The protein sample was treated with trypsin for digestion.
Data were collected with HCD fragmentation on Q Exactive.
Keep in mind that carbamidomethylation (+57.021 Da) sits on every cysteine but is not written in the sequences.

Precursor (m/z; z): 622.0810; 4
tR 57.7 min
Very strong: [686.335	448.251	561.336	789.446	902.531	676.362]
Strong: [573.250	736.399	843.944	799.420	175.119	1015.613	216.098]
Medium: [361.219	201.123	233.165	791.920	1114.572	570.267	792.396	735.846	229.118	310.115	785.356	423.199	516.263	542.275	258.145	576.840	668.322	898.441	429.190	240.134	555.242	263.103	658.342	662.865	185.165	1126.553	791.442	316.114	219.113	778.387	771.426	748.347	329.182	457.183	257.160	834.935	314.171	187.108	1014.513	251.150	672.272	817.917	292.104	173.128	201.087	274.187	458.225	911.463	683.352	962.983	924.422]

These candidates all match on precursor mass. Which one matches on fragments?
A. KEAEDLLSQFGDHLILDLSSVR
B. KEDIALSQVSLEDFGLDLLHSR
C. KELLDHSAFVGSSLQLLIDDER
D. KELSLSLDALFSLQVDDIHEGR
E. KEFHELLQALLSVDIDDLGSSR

Best fit: A
Number of matched b and y ions: 24 for A, 3 for B, 5 for C, 4 for D and 4 for E.

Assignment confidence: 0.99
Fragment matches: 686.34 [b6] | 448.25 [y4] | 561.34 [y5] | 789.45 [y7] | 902.53 [y8] | 676.36 [y6] | 573.25 [b5] | 736.40 [y13++] | 843.94 [y15++] | 799.42 [b7] | 175.12 [y1] | 1015.61 [y9] | 216.10 [internal SQ] | 361.22 [y3] | 201.12 [internal LS] | 791.92 [y14-NH3++] | 1114.57 [y20++] | 792.40 [b14++] | 735.85 [b13++] | 229.12 [internal DL] | 310.12 [internal GDH] | 423.20 [internal GDHL] | 258.15 [b2] | 576.84 [y10++] | 668.32 [b6-H2O] | 240.13 [b2-H2O] | 555.24 [b5-H2O] | 658.34 [a6] | 662.87 [y12++] | 316.11 [internal AED] | 771.43 [a7] | 329.18 [b3] | 457.18 [internal FGDH] | 257.16 [y2-NH3] | 834.94 [y15-H2O++] | 187.11 [internal SV] | 1014.51 [b9] | 251.15 [internal HL] | 173.13 [internal LS-CO] | 201.09 [internal EA] | 274.19 [y2] | 458.23 [b4] | 962.98 [b17++]